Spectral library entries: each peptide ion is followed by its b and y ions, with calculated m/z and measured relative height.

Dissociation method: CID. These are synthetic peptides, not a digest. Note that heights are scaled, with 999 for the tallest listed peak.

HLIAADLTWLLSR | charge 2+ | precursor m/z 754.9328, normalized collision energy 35
251.1503|216 (b(2)); 262.1510|41 (y(2)); 311.1714|10 (b(6)^2); 364.2343|113 (b(3)); 367.7134|21 (b(7)^2)
375.2350|51 (y(3)); 435.2714|82 (b(4)); 488.3191|93 (y(4)); 502.2822|31 (y(8)^2); 506.3085|155 (b(5))
511.2769|10 (b(9)^2); 537.8007|21 (y(9)^2); 573.3193|93 (y(10)^2); 621.3355|175 (b(6)); 624.3610|216 (b(11)^2)
629.8613|21 (y(11)^2); 667.8770|41 (b(12)^2); 674.3984|144 (y(5)); 686.4034|51 (y(12)^2); 734.4196|113 (b(7))
775.4461|144 (y(6)); 835.4672|82 (b(8)); 888.5302|268 (y(7)); 1003.5571|309 (y(8)); 1021.5466|51 (b(9))
1074.5942|268 (y(9)); 1134.6306|62 (b(10)); 1145.6313|598 (y(10)); 1247.7147|196 (b(11)); 1258.7155|999 (y(11))
1334.7467|72 (b(12)); 1371.7994|93 (y(12))

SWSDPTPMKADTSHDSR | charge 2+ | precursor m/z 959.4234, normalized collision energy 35
377.1779|10 (y(3)); 476.1776|20 (b(4)); 508.7414|20 (y(9)^2); 514.2368|30 (y(4)); 574.2617|20 (y(10)^2)
601.2689|40 (y(5)); 608.7688|20 (b(11)^2); 622.7880|340 (y(11)^2); 673.3119|40 (y(12)^2); 674.2780|30 (b(6))
702.3165|340 (y(6)); 721.8383|999 (y(13)^2); 779.3517|50 (y(14)^2); 817.3435|130 (y(7)); 822.8677|100 (y(15)^2)
828.8516|10 (b(15)^2); 872.3676|10 (b(16)^2); 888.3806|240 (y(8)); 902.3713|30 (b(8)); 915.9074|40 (y(16)^2)
1016.4756|100 (y(9)); 1030.4662|20 (b(9)); 1101.5034|30 (b(10)); 1147.5160|20 (y(10)); 1216.5303|210 (b(11))
1244.5688|320 (y(11)); 1317.5780|20 (b(12)); 1345.6165|30 (y(12)); 1442.6693|110 (y(13)); 1541.6689|10 (b(14))
1656.6959|240 (b(15))

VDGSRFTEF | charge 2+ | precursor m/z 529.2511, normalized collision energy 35
166.0863|340 (y(1)); 215.1026|200 (b(2)); 272.1241|30 (b(3)); 295.1288|110 (y(2)); 331.6665|70 (b(6)^2)
350.1767|20 (y(5)^2); 359.1561|30 (b(4)); 382.1903|80 (b(7)^2); 396.1765|60 (y(3)); 422.2034|80 (y(7)^2)
446.7116|669 (b(8)^2); 479.7169|100 (y(8)^2); 515.2573|999 (b(5)); 543.2449|50 (y(4)); 662.3256|120 (b(6))
699.3461|50 (y(5)); 763.3734|300 (b(7)); 786.3781|50 (y(6)); 843.3995|539 (y(7)); 892.4159|809 (b(8))
958.4265|150 (y(8))

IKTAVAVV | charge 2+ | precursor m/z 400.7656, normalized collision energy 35
118.0863|110 (y(1)); 217.1547|120 (y(2)); 242.1863|150 (b(2)); 288.1918|130 (y(3)); 292.6920|30 (b(6)^2)
342.2262|450 (b(7)^2); 343.2340|160 (b(3)); 344.2236|10 (y(7)^2); 387.2602|70 (y(4)); 414.2711|50 (b(4))
513.3395|290 (b(5)); 559.3450|180 (y(6)); 584.3766|300 (b(6)); 683.4450|999 (b(7)); 687.4399|40 (y(7))